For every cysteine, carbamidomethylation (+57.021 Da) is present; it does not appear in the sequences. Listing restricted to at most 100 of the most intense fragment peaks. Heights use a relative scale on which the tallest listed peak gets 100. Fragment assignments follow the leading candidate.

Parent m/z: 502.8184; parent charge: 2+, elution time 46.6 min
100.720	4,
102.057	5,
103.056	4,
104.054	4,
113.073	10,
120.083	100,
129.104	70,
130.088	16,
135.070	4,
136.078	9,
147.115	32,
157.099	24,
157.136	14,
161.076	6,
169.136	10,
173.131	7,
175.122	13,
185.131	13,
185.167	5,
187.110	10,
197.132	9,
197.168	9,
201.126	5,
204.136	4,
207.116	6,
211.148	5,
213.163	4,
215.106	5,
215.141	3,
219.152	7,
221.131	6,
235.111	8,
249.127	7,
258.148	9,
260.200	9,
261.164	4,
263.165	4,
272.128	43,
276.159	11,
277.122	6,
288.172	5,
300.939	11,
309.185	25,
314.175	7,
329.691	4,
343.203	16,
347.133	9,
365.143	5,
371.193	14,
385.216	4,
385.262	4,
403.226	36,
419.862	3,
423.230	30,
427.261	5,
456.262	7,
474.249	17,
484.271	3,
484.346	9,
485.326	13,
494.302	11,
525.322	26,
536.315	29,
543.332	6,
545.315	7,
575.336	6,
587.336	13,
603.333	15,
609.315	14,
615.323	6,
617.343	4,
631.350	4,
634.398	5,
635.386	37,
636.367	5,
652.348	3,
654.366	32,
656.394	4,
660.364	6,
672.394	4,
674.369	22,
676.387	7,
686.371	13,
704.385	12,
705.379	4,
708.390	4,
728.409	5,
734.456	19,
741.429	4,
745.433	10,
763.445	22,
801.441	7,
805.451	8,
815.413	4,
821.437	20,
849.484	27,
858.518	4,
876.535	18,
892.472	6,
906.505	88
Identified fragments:
* 147.115 = y(1)+ +K
* 260.200 = y(2)+ +L
* 634.398 = y(5)+ +FNL
* 763.445 = y(6)+ +E
* 876.535 = y(7)+ +I
* 745.433 = b(6)+
* 858.518 = b(7)+ +L
* 129.104 = y(1)-H2O+
* 130.088 = y(1)-NH3+
* 615.323 = b(5)-NH3+
* 728.409 = b(6)-NH3+
* 494.302 = parent-NH3++
* 102.057 = imm E
* 120.083 = imm F
First choice: KIEFNLLK
Reliability: very high, 98%
Mods: none
Chemical formula: C48H81N11O12
Mass error: +15.5 ppm
Bonds covered: 5 of 7
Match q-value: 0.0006
Precursor neutral mass: 1003.622 Da
Order not shown by the fragments: F4-L6
Further peaks fit a co-eluting peptide: VGDVVLFEK, 2+, precursor 503.29. Ions: b(2)+ 157.099, b(3)+ 272.128, y(2)+ 276.159, y(3)+ 423.230, y(4)+ 536.315, y(5)+ 635.386, y(6)+ 734.456, y(7)+ 849.484, y(8)+ 906.505

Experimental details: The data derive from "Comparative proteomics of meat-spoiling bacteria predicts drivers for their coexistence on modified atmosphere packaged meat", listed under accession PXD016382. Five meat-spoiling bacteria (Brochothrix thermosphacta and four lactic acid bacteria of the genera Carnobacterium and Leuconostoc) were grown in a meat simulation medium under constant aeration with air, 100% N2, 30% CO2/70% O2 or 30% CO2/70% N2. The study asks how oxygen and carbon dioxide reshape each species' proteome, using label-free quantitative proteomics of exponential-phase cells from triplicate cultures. Proteins were cut into peptides with trypsin. Instrument and fragmentation method: Q Exactive HF-X, HCD.